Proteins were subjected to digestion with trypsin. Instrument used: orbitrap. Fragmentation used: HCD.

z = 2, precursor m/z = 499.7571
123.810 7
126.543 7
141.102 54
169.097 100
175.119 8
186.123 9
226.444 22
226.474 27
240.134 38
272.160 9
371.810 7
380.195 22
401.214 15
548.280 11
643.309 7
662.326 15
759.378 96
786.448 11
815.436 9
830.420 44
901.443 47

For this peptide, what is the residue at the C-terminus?
It is arginine (R).

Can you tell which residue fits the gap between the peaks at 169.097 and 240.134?
Here the gap is 71.037, a match for alanine (A) with its residue mass of 71.037.

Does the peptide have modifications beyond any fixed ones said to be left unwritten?
No, nothing to report.

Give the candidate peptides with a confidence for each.
PAAPNFPER
How sure: secure

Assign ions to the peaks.
a2 (141.102), b2 (169.097), y1 (175.119), b3 (240.134), y6++ (380.195), y3 (401.214), y4 (548.280), y5 (662.326), y6 (759.378), y7 (830.420), y8 (901.443)

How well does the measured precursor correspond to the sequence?
Compared with the calculated m/z (499.7563), the error amounts to +1.5 ppm.

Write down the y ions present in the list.
y1, y3, y4, y5, y6, y7 and y8.

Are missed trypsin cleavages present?
Missed sites: 0.